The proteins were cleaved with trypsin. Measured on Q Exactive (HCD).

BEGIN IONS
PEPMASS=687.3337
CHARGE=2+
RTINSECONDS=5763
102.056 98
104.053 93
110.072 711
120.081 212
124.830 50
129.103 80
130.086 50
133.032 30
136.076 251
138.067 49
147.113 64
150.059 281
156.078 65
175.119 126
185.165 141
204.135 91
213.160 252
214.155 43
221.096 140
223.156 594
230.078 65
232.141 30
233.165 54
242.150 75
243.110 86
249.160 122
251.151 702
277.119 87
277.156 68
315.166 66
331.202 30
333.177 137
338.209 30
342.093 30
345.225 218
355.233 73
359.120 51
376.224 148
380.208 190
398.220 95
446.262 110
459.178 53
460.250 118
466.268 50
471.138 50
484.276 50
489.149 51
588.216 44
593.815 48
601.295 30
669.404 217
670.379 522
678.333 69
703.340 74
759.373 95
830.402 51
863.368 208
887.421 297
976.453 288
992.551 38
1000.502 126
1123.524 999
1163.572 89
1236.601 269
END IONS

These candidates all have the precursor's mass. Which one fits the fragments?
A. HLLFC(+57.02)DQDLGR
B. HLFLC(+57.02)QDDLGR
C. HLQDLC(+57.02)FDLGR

Best fit: B
b and y ions with a match: 9 for A, 11 for B and 7 for C.

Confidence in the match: 0.99
Matched peaks: immonium H = 110.07, immonium F = 120.08, y1 = 175.12, a2 = 223.16, y2 = 232.14, b2 = 251.15, y3 = 345.23, internal QDD = 359.12, b3-H2O = 380.21, b3 = 398.22, y4 = 460.25, precursor-H2O(2+) = 678.33, y6 = 703.34, y7 = 863.37, y8 = 976.45, y9 = 1123.52, y10 = 1236.60